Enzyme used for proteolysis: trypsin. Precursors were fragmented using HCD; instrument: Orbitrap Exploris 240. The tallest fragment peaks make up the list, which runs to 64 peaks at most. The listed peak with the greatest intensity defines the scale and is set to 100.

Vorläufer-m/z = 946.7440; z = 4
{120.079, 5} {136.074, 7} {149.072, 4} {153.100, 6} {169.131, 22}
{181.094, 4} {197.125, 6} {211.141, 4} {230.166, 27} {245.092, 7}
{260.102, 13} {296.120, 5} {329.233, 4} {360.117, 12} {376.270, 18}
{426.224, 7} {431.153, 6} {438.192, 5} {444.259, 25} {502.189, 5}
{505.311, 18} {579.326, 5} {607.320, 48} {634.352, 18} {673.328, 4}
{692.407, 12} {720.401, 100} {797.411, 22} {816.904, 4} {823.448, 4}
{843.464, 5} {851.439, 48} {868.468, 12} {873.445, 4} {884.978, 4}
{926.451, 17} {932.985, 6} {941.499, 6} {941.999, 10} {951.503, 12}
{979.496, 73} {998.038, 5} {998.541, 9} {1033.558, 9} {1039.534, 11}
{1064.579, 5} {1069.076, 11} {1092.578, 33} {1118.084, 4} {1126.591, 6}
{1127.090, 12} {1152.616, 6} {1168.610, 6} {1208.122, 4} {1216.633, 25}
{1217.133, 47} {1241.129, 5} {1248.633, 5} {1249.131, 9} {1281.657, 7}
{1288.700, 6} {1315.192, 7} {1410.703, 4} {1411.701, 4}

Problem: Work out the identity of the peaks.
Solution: 376.270 = y_1; 505.311 = y_2; 634.352 = y_3; 797.411 = y_4; 926.451 = y_5; 1039.534 = y_6; 1152.616 = y_7; 1281.657 = y_8; 1410.703 = y_9; 941.499 = y_11++; 998.038 = y_12++; 1033.558 = y_13++; 1069.076 = y_14++; 1126.591 = y_15++; 1248.633 = y_17++; 329.233 = b_1; 444.259 = b_2; 607.320 = b_3; 720.401 = b_4; 851.439 = b_5; 979.496 = b_6; 1092.578 = b_7; 1288.700 = b_9; 932.985 = y_11-NH3++; 1118.084 = y_15-NH3++; 1216.633 = y_17-CH4SO++; 579.326 = a_3; 692.407 = a_4; 823.448 = a_5; 951.503 = a_6; 1064.579 = a_7; 169.131 = internal PV-CO; 197.125 = internal PV; 211.141 = internal LP; 245.092 = internal PM[+15.9949]; 260.102 = internal MQ; 360.117 = internal PM[+15.9949]D; 431.153 = internal PM[+15.9949]DA; 502.189 = internal PM[+15.9949]DAA; 136.074 = imm Y; 230.166 = whole tag; 941.999 = y_11++ isotope; 998.541 = y_12++ isotope; 1127.090 = y_15++ isotope; 1217.133 = y_17-CH4SO++ isotope; 1249.131 = y_17++ isotope; 1411.701 = y_9 isotope

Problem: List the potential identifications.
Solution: [+229.1629]-VDYIMQLPVPM[+15.9949]DAALNK[+229.1629]EELLEYEEK[+229.1629]
Posterior probability: 99%
Other candidates: none